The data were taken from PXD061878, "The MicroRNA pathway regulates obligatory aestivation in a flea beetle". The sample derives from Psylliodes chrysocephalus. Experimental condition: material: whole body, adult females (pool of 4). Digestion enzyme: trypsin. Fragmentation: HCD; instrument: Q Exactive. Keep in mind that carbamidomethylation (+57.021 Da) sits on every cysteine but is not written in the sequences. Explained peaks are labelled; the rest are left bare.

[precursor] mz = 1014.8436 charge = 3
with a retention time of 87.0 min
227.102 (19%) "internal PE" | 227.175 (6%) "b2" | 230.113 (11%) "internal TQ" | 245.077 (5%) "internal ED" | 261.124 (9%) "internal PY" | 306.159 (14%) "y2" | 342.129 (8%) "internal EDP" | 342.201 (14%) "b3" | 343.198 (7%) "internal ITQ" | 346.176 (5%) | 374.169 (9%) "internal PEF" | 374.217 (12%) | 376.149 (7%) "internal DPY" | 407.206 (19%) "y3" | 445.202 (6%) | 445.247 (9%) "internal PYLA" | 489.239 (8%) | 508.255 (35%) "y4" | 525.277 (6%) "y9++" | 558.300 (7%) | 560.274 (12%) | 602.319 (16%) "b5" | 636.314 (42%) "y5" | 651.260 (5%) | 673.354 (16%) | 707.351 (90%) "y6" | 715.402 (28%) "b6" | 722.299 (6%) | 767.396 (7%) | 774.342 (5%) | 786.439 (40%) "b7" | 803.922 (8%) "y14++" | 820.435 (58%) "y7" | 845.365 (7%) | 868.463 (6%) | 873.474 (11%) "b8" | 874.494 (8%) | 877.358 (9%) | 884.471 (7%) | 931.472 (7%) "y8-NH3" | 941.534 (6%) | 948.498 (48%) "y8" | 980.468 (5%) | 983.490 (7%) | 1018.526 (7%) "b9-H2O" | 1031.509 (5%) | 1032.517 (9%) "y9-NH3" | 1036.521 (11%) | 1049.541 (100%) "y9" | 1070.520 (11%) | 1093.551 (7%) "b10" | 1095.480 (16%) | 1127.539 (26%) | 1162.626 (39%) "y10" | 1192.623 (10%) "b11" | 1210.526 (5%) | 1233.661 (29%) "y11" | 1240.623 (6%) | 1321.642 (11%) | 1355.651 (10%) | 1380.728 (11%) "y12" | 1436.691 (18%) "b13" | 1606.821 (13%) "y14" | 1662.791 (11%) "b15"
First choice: IIDPYLASYGVEDPEFAITQLAQTTMR
Match probability: 99%
Calculated monoisotopic mass: 3041.5056 Da
Intensity explained: 76%
Backbone bonds with an ion: 20 of 26
Taxon: Psylliodes chrysocephalus